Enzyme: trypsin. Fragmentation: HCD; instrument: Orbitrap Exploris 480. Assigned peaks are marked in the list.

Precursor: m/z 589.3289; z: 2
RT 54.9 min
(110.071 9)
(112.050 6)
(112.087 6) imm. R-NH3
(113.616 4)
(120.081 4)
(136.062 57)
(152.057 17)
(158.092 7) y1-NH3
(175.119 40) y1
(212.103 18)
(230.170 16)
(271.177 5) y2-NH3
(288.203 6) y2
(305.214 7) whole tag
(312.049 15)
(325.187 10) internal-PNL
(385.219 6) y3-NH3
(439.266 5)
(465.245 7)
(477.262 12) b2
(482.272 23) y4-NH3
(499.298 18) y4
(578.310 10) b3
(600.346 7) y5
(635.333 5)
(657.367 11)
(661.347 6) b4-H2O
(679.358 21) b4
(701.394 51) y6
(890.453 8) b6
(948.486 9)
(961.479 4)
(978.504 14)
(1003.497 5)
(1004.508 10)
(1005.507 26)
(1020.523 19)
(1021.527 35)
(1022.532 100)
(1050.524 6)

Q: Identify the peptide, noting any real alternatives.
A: [TMTpro]-GDTTPNLR (prob. 99%)

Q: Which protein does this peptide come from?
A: Ankyrin-3 (ANK3, Q12955), residues 1236 to 1243.